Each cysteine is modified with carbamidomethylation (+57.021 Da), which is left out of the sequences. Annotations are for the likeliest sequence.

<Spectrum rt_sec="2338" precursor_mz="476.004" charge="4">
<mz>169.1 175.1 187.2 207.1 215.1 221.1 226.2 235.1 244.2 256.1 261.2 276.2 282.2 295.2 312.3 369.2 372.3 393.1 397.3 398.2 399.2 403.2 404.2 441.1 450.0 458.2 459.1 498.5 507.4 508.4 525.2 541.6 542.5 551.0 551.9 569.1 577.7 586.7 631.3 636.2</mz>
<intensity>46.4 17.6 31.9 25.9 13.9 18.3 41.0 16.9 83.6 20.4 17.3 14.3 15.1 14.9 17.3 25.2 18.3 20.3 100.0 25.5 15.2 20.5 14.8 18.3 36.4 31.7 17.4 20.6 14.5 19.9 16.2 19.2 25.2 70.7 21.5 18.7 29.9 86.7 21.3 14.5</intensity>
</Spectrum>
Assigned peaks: {"244.2": "y(2) +PK", "372.3": "y(3) +K", "450.0": "y(7)²⁺", "507.4": "y(8)²⁺ +D", "551.0": "y(9)²⁺ +S", "586.7": "y(10)²⁺ +A", "636.2": "y(11)²⁺ +V", "235.1": "b(2) +FS", "403.2": "b(4) +PA", "631.3": "b(6) +LD", "226.2": "y(2)-H2O", "207.1": "a(2)"}
Proposed peptides:
#1 FSPALDVASDNHFKKPK, probability 99%
Modifications: none; Chemical formula: C87H133N23O25; Intensity explained: 40%; Species: Mus musculus; Observed mass: 1899.987 Da

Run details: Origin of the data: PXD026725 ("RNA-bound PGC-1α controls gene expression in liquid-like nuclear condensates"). Species of origin: Mus musculus. The proteins underwent trypsin digestion. The fragment scans are low resolution (about ±0.5 m/z).